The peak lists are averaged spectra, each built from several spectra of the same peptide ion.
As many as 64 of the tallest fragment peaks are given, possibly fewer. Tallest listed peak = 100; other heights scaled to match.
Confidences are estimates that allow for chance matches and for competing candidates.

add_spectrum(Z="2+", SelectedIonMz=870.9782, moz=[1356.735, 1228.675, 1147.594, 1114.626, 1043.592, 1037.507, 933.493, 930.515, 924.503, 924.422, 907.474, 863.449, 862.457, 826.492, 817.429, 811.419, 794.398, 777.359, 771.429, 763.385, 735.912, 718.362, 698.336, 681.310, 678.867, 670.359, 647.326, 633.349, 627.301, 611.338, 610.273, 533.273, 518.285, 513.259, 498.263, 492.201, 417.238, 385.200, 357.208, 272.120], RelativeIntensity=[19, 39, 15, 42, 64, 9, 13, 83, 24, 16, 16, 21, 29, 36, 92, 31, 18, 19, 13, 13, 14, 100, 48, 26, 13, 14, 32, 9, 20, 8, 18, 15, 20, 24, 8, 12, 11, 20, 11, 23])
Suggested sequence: AEALQNALLVAETLER
Probability: 0.99
Close rivals: n/a
Modifications: none | Formula: C75H129N21O26 | Explained intensity: 79%
Fragment annotation:
m/z 417.238: y(3)
m/z 518.285: y(4)
m/z 647.326: y(5)
m/z 718.362: y(6)
m/z 817.429: y(7)
m/z 930.515: y(8)
m/z 1043.592: y(9)
m/z 1114.626: y(10)
m/z 1228.675: y(11)
m/z 1356.735: y(12)
m/z 678.867: y(12)²⁺
m/z 272.120: b(3)
m/z 385.200: b(4)
m/z 513.259: b(5)
m/z 627.301: b(6)
m/z 698.336: b(7)
m/z 811.419: b(8)
m/z 924.503: b(9)
m/z 670.359: y(12)-NH3²⁺
m/z 610.273: b(6)-NH3
m/z 681.310: b(7)-NH3
m/z 794.398: b(8)-NH3
m/z 907.474: b(9)-NH3
m/z 357.208: a(4)
m/z 862.457: precursor-NH3²⁺

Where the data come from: The sample derives from Zea mays. The experiment used CID for fragmentation.